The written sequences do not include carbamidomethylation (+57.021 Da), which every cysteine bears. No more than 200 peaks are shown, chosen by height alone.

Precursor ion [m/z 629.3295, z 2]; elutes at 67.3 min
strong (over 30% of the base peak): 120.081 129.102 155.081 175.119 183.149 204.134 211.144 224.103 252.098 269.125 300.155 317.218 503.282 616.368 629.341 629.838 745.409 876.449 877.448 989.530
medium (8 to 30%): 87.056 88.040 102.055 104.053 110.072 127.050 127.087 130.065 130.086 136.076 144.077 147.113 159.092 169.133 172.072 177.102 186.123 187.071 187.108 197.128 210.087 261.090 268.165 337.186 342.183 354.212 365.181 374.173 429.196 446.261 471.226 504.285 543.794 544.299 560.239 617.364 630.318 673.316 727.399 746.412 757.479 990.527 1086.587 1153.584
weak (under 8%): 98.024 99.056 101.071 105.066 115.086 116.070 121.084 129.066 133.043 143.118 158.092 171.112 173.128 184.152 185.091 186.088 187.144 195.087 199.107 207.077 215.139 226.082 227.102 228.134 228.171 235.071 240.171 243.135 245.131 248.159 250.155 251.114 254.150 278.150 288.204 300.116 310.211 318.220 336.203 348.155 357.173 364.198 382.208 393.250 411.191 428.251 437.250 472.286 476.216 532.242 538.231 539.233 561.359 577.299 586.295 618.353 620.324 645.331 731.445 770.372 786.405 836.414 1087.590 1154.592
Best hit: NGPLMELGEIGK - confident
Modified residues: none
Neutral mass: 1256.644 Da
Fragment assignments: 147.11 -> y(1); 204.13 -> y(2); 317.22 -> y(3); 446.26 -> y(4); 503.28 -> y(5); 616.37 -> y(6); 745.41 -> y(7); 876.45 -> y(8); 989.53 -> y(9); 1086.59 -> y(10); 543.79 -> y(10)++; 172.07 -> b(2); 269.13 -> b(3); 382.21 -> b(4); 129.10 -> y(1)-H2O; 130.09 -> y(1)-NH3; 186.12 -> y(2)-H2O; 187.11 -> y(2)-NH3; 428.25 -> y(4)-H2O; 727.40 -> y(7)-H2O; 251.11 -> b(3)-H2O; 252.10 -> b(3)-NH3; 364.20 -> b(4)-H2O; 365.18 -> b(4)-NH3; 87.06 -> a(1); 144.08 -> a(2); 354.21 -> a(4); 620.32 -> precursor-H2O++; 127.09 -> internal-GP-CO; 143.12 -> internal-LG-CO; 155.08 -> internal-GP; 171.11 -> internal-LG; 183.15 -> internal-PL-CO; 187.07 -> internal-GE; 211.14 -> internal-PL; 215.14 -> internal-EL-CO; 243.14 -> internal-EL; 245.13 -> internal-LM; 261.09 -> internal-ME; 268.17 -> internal-GPL; 300.16 -> internal-ELG; 342.18 -> internal-PLM; 374.17 -> internal-LME; 429.20 -> internal-ELGE; 471.23 -> internal-PLME; 102.06 -> Imm-E; 104.05 -> Imm-M; 184.15 -> internal-PL-CO iso1; 318.22 -> y(3) iso1; 504.29 -> y(5) iso1; 544.30 -> y(10)++ iso1; 746.41 -> y(7) iso1; 877.45 -> y(8) iso1; 990.53 -> y(9) iso1; 1087.59 -> y(10) iso1

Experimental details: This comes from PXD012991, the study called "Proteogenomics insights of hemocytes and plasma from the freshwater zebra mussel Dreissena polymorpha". This one is from Dreissena polymorpha. Peptides were generated by digestion with trypsin. The mass spectrometer was Q Exactive.